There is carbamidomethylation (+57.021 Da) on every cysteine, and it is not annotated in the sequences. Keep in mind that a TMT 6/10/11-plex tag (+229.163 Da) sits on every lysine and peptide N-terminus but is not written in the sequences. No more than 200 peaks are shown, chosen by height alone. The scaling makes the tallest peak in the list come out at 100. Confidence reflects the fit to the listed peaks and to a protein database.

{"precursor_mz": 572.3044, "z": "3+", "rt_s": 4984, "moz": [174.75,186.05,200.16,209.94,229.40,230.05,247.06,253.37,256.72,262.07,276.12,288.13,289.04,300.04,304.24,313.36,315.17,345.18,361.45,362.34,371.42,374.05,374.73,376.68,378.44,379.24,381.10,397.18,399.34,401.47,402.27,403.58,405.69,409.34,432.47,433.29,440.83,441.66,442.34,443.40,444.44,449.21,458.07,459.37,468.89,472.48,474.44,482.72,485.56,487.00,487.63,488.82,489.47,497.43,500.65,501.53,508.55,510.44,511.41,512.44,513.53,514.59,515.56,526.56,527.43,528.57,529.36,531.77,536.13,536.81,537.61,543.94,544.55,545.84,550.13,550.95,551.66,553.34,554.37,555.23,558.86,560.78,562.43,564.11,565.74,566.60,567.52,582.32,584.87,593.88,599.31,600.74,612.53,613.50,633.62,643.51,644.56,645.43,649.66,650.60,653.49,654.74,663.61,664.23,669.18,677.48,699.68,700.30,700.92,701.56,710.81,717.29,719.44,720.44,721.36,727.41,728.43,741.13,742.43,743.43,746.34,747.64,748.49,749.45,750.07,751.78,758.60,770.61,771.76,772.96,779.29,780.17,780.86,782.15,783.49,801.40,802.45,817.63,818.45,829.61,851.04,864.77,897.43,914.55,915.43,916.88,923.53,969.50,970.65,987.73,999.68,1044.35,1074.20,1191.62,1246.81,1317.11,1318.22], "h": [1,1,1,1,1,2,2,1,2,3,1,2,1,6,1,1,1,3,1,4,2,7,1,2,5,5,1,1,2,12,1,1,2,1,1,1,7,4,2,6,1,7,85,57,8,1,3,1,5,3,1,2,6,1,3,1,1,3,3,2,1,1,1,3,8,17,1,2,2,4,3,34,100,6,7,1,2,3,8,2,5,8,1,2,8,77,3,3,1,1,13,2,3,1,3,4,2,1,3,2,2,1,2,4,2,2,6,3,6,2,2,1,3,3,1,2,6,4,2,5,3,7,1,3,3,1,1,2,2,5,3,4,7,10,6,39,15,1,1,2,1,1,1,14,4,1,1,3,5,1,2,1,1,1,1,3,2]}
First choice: QGLDGTPAFSLHSR (firm, 99%)
Elemental formula: C72[13C]4H120N21[15N]O23
Theoretical neutral mass: 1713.9001 Da
Error: -5.1 ppm
Share of listed intensity explained: 37%
Protein: Tripartite motif containing 35-30 (cimap1b, A0A671YE86)
Position in protein: 80-93
Taxon: Sparus aurata
Observed mass: 1713.891 Da
Stretches of unproven order: Q1-D4, P7-A8, S10-L11, S13-R14
Identified fragments: 262.07: y2 | 399.34: y3 | 401.47: b6^2 | 458.07: y8^2 | 528.57: b3 or y10-NH3^2 | 536.81: y10^2 | 566.60: precursor-H2O^3 | 599.31: y5 | 643.51: b4 | 644.56: b4 isotope | 700.30: b5 | 727.41: b12^2 | 728.43: y6-H2O | 746.34: y6 | 783.49: b6-H2O | 801.40: b6 | 802.45: b6 isotope | 914.55: y8 | 915.43: y8 isotope | 969.50: b8

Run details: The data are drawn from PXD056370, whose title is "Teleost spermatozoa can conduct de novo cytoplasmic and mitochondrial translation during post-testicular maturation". Species of origin: Sparus aurata. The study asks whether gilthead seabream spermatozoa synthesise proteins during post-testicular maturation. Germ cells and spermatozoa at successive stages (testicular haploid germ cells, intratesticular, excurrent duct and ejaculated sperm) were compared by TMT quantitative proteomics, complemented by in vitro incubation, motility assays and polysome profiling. Proteolysis: trypsin. Precursors were fragmented using CID. Fragment masses are of low resolution, good to about 0.5 m/z.